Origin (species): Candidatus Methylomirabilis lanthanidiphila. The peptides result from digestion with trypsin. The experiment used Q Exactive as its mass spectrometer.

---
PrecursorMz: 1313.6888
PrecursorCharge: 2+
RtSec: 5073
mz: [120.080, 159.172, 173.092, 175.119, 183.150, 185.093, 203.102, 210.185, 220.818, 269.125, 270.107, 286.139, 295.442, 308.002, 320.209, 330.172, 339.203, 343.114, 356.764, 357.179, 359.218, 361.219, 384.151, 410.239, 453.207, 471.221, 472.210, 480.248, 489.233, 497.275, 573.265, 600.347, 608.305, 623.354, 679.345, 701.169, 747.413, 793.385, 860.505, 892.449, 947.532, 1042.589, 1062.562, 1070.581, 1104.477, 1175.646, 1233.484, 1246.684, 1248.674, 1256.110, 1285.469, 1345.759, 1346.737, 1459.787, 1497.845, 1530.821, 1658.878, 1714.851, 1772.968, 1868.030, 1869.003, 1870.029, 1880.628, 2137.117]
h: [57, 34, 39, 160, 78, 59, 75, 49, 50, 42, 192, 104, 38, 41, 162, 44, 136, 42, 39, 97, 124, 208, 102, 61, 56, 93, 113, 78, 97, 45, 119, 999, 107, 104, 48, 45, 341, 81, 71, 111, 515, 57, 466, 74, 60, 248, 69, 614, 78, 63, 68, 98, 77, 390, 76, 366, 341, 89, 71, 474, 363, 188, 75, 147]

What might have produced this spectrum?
{"TTTANPGDPLQANVAIDSLFPAASVR": "almost certain"}

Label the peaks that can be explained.
175.119 y1 +R, 361.219 y3 +SV, 600.347 y6 +PAA, 747.413 y7 +F, 860.505 y8 +L, 947.532 y9 +S, 1062.562 y10 +D, 1175.646 y11 +I, 1246.684 y12 +A, 1345.759 y13 +V, 1459.787 y14 +N, 1530.821 y15 +A, 1658.878 y16 +Q, 1869.003 y18 +PL, 203.102 b2 +TT, 489.233 b5 +TAN, 185.093 b2-H2O, 286.139 b3-H2O, 357.179 b4-H2O, 471.221 b5-H2O, 472.210 b5-NH3, 173.092 int TA, 269.125 int NPG, 270.107 int PGD, 339.203 int PLQ, 384.151 int NPGD, 410.239 int PLQA, 480.248 int PGDPL, 608.305 int PGDPLQ, 623.354 int PLQANV, 120.080 Imm-F

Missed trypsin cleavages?
It has none.

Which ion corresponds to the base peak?
What appears at m/z 600.347 is y6, namely the last 6 residues (PAASVR), charge 1+.